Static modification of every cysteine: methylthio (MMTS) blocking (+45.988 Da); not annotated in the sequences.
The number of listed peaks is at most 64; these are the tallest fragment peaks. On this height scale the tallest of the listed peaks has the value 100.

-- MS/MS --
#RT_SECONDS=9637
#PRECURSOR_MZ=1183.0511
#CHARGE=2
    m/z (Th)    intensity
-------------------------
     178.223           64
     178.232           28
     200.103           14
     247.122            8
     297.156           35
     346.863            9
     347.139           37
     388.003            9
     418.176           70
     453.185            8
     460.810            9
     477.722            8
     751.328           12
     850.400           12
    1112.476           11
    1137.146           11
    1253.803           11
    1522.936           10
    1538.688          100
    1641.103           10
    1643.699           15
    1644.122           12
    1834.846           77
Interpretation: SMQALPAQPESLCIVEMGGTEK
Assignment confidence: probable, 90%
Runners-up: none found
Modifications: only the fixed ones
Molecular formula: C98H165N25O34S4
Calculated monoisotopic mass: 2364.0834 Da
Error: +1.8 ppm
Share of listed intensity explained: 64%
Bonds covered: 7 of 21
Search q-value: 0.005
Organism: Mus musculus
Termini: one end was not made by the enzyme
Residues whose order the peaks leave open: S1-Q3, P6-Q8, P9-L12, C13-I14, E16-K22
Marked peaks:
| m/z | ion |
|---|---|
| 751.328 | y7 |
| 850.400 | y8 |
| 1112.476 | y10 |
| 1538.688 | y14 |
| 1834.846 | y17 |
| 347.139 | b3 |
| 418.176 | b4 |
| 200.103 | internal-QA |
| 297.156 | internal-PAQ |

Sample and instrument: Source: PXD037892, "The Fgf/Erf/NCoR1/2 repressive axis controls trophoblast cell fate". Organism of origin: Mus musculus. Experimental condition: strain: TSGFP trophoblast stem cell line; material: trophoblast stem cells; genotype: Tbl1x-3xFlag overexpression; treatment: PD0325901; dose: 3 µM; extract: anti-FLAG co-immunoprecipitation of nuclear extract, on-bead digest; method: Orbitrap Fusion Lumos. The proteins were cleaved with trypsin. Peptide fragmentation: HCD.